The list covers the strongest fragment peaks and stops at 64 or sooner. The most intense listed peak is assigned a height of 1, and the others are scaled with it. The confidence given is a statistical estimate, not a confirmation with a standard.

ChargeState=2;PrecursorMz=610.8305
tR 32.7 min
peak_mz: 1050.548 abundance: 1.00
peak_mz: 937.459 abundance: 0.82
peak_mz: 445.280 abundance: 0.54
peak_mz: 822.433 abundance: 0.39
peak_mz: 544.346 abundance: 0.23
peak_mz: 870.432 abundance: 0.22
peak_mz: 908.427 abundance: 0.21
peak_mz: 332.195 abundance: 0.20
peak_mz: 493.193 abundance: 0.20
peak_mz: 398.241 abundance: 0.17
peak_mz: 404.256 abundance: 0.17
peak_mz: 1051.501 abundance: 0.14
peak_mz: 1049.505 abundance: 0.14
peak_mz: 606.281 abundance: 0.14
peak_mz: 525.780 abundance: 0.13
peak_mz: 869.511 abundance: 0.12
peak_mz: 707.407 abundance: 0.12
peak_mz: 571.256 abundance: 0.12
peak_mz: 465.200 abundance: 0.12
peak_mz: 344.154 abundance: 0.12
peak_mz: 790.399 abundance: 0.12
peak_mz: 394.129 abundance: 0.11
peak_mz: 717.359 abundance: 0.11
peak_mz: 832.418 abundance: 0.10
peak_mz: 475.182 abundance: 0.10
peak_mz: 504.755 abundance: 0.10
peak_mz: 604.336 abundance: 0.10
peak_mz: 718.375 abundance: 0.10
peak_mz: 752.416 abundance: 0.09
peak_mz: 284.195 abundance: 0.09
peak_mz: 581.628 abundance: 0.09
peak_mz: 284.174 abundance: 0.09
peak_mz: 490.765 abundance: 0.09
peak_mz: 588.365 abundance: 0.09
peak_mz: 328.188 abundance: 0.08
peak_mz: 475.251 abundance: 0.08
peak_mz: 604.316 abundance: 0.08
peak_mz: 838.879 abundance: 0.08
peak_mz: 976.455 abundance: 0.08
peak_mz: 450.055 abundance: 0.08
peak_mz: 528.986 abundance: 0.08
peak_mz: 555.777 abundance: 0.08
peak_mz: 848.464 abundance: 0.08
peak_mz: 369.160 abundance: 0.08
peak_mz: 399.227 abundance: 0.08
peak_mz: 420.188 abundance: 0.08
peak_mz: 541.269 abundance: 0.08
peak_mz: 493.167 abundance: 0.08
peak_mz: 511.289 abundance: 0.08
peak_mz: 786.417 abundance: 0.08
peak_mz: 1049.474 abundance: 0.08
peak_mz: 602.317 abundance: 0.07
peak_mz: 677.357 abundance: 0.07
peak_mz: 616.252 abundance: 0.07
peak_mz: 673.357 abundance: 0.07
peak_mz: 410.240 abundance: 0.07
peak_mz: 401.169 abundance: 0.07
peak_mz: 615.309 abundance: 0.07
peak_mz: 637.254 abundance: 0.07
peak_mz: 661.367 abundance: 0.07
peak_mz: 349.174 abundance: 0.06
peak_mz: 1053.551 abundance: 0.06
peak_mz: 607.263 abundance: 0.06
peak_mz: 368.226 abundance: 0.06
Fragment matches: 332.195 -> y_3, 445.280 -> y_4, 544.346 -> y_5, 707.407 -> y_6, 822.433 -> y_7, 937.459 -> y_8, 1050.548 -> y_9, 525.780 -> y_9(2+), 284.195 -> b_3, 399.227 -> b_4, 602.317 -> precursor-NH3(2+), 328.188 -> internal VLD, 398.241 -> internal VIGQ, 493.193 -> internal DDYV
Best candidate: AVLDDYVIGQK, 99%
Precursor mass error: +1.3 ppm | Explained intensity: 46% | Bond coverage: 7 of 10 | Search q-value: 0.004 | From protein: ATP-dependent Clp protease ATP-binding subunit ClpX (clpX, Q9L7X5) | Observed mass: 1219.646 Da | Cleavage: one end was not made by the enzyme | Stretches of unproven order: A1-V2, G9-K11

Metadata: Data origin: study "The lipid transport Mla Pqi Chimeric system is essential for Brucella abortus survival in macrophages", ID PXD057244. Organism of origin: Brucella abortus. Conditions of this sample: material: cell lysate; extract: Strep-tag affinity pull-down of MpcA (MagStrep XT beads). The protease used was trypsin. Instrument = timsTOF Pro.